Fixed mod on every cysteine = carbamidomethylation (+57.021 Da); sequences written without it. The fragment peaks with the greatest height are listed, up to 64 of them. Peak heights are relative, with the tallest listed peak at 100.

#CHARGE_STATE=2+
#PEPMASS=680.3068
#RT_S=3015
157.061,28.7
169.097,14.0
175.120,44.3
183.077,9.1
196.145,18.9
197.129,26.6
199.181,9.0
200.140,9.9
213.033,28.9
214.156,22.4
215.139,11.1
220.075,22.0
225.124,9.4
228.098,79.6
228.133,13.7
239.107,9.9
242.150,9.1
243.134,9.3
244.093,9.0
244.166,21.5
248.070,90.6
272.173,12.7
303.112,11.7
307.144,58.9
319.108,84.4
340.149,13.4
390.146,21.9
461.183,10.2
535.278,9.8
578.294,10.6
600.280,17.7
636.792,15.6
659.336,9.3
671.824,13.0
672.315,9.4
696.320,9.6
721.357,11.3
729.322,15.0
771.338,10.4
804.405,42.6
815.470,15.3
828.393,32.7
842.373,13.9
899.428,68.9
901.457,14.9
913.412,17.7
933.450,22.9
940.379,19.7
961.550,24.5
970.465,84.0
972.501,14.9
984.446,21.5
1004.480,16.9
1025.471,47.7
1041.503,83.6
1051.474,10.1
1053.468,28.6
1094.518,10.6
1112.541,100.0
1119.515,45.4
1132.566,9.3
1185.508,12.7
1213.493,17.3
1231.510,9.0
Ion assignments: 307.144: y2 | 578.294: y5 | 828.393: y7 | 899.428: y8 | 970.465: y9 | 1041.503: y10 | 1112.541: y11 | 636.792: y12++ | 248.070: b2 | 319.108: b3 | 390.146: b4 | 461.183: b5 | 940.379: b10 | 1053.468: b11 | 1213.493: b12 | 220.075: a2 | 1025.471: a11 | 1185.508: a12 | 303.112: internal-CAA
Peptide candidates:
1. SCAAAAIDTGLCK with a sodium ion in place of a proton (+21.982 Da); the site is not settled	90%
Observed mass: 1358.599 Da

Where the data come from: The digestion used trypsin. MS/MS acquired on Q Exactive.